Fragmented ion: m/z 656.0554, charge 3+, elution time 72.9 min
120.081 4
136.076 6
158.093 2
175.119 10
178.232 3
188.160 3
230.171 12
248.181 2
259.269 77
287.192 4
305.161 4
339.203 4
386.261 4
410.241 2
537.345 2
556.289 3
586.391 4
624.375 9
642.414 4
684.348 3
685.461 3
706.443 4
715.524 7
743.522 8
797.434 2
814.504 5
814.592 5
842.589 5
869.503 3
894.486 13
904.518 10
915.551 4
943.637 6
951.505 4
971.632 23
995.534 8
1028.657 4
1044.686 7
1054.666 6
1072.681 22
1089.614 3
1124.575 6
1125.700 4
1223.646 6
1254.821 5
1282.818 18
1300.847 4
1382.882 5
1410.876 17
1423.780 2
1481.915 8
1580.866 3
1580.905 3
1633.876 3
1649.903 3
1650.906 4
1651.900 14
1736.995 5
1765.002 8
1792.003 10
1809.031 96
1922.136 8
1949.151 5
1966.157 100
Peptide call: (tmt)-GVK(tmt)VETPLQAYFR (prob. 0.99)
Modifications: a TMT 6/10/11-plex tag on the N-terminus and a TMT 6/10/11-plex tag on K3; Calculated mass: 1965.1453 Da; Cleavages seen: 11 of 12; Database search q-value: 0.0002; Protein match: Iron-sulfur cluster assembly protein SufB (sufB, O32162); Location: 191-203
Ions assigned: {"1966.157": "precursor", "971.632": "b5", "1072.681": "b6", "1282.818": "b8", "1410.876": "b9", "894.486": "y7", "230.171": "intact tag", "175.119": "y1", "1481.915": "b10", "995.534": "y8", "743.522": "b3", "715.524": "a3", "1044.686": "a6", "1124.575": "y9", "943.637": "a5", "136.076": "imm(Y)", "1054.666": "b6-18", "1223.646": "y10", "814.592": "a4", "842.589": "b4", "1254.821": "a8", "1382.882": "a9", "305.161": "y2-17", "339.203": "PLQ internal", "120.081": "imm(F)", "386.261": "b2", "287.192": "b1", "684.348": "y5", "556.289": "y4", "1580.905": "y11", "410.241": "PLQA internal", "797.434": "y6", "158.093": "y1-17"}

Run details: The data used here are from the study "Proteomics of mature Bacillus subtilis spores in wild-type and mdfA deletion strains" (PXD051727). Sampled organism(s): Bacillus subtilis PY79. Sample conditions: strain: PY79; material: mature spores; extract: high pH reversed-phase peptide fraction; fraction: 7. The enzyme used for digestion was trypsin. What were the spectra measured on? Orbitrap Fusion.